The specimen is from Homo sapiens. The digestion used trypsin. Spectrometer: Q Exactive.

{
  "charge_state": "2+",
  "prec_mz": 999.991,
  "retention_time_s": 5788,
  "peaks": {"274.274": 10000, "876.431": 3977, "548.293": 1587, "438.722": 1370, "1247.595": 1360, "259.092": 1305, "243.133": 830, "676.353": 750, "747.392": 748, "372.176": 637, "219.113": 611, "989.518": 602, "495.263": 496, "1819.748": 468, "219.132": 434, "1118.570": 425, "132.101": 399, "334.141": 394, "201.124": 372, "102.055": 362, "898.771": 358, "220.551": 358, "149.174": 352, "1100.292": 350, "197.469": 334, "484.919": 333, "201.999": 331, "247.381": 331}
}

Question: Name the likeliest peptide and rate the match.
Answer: [iTRAQ8plex]-GADQAELEEIAFDSSL
Posterior probability: 0.99

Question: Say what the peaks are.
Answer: 102.055 [imm. E] | 132.101 [y1] | 201.124 [y2-H2O] | 219.132 [y2] | 334.141 [int(AFD)] | 372.176 [int(ELE)] | 548.293 [b3] | 676.353 [b4] | 747.392 [b5] | 876.431 [b6] | 989.518 [b7] | 1118.570 [b8] | 1247.595 [b9]

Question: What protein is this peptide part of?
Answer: Collagen alpha-3(VI) chain (COL6A3, P12111), residues 586 to 601.

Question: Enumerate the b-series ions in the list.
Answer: b3, b4, b5, b6, b7, b8 and b9.

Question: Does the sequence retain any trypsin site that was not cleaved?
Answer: Missed sites: 0.

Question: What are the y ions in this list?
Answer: y1 and y2.